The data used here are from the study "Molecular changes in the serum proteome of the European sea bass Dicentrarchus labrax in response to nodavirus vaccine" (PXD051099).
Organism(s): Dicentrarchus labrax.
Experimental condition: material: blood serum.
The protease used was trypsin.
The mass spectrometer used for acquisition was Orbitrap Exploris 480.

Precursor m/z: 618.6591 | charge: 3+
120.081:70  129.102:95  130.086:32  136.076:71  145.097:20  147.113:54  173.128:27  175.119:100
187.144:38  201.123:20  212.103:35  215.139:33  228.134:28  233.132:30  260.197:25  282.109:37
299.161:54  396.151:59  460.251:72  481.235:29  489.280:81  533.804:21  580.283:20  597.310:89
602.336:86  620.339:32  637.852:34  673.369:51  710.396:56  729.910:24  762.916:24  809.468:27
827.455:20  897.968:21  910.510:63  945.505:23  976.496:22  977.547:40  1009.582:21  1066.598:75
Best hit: SN[-17.0265]PNIAAHGVTVLHGLDR
P(correct): 45%
Next best: SNPN[-17.0265]IAAHGVTVLHGLDR (confidence 30%)
Same sequence; the site is what is uncertain.
Measured neutral mass: 1852.955 Da
Peak labels (best match): 173.128 (internal VT-28), 175.119 (y1), 201.123 (internal VT), 212.103 (internal PN), 228.134 (internal NI), 282.109 (b3), 299.161 (y5^2), 396.151 (b4), 460.251 (y4), 533.804 (y10^2), 597.310 (y5), 602.336 (y11^2), 637.852 (y12^2), 673.369 (y13^2), 710.396 (y6), 729.910 (y14^2), 809.468 (y7), 910.510 (y8), 1009.582 (y9), 1066.598 (y10)